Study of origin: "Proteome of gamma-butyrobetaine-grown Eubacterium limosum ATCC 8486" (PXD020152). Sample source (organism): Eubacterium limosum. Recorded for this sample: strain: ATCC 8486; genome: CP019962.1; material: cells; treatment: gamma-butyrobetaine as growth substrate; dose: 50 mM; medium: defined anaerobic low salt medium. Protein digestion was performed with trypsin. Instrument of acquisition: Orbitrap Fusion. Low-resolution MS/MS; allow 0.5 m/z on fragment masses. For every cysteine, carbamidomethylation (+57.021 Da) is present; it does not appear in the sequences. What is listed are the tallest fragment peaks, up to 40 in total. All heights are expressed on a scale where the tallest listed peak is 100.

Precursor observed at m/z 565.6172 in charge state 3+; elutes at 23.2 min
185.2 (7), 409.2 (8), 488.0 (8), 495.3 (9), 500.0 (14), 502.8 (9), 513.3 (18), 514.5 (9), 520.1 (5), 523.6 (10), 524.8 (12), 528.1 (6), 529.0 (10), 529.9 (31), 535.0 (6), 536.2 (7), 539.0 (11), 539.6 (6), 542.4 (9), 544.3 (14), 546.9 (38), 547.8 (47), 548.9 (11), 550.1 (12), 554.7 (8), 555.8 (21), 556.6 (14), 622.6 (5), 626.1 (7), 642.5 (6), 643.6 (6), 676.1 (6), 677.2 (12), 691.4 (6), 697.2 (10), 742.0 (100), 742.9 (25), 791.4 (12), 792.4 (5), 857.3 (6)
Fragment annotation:
| m/z | ion |
|---|---|
| 185.2 | a2 |
| 495.3 | a5 or y13+++ |
| 500.0 | b9++ |
| 502.8 | y8++ |
| 528.1 | y14+++ |
| 691.4 | b7 |
| 697.2 | y6 |
| 742.0 | y13++ |
| 791.4 | y14++ |
| 857.3 | y7 |
ID: IVGRPPAFCAGCPHR
Probability correct: 99%
Not ruled out: none
Modified residues: only the fixed ones | Chemical formula: C73H115N25O18S2 | Cleavages seen: 5 of 14 | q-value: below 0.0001 | Measured neutral mass: 1693.830 Da